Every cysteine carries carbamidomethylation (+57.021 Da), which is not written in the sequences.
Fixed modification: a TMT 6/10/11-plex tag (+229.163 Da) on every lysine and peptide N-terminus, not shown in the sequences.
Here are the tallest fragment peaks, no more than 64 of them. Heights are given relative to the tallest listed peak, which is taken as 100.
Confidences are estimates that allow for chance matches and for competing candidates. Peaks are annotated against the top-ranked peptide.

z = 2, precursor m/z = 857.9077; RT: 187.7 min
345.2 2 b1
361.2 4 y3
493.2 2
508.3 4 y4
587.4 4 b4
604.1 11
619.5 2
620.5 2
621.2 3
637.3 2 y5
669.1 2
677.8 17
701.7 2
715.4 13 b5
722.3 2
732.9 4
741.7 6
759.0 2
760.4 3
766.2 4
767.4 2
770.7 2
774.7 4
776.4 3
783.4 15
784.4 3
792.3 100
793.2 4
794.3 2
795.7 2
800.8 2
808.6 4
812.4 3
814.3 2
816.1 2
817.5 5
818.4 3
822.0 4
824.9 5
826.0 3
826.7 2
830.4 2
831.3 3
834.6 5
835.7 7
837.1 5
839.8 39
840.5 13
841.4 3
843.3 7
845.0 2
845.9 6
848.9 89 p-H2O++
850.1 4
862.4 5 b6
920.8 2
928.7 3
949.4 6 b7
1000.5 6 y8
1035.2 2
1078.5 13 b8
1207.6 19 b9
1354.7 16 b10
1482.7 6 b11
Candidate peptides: {"DGGQQFSEEFQTL": 0.99}
Error: -2.4 ppm | Intensity explained: 36% | Taxon: Rattus norvegicus | Peptide ends: one end was not made by the enzyme

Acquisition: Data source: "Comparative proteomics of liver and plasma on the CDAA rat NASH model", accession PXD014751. Organism of origin: Rattus norvegicus. The sample: strain: Han Wistar (RjHan:WI); time: 12 weeks on diet; diet: CDAA and CSAA animals mixed in one TMT plex. The protein sample was treated with trypsin for digestion. The instrument was Orbitrap Fusion Lumos, and the fragmentation method was CID. MS2 resolution: low (0.5 m/z tolerance).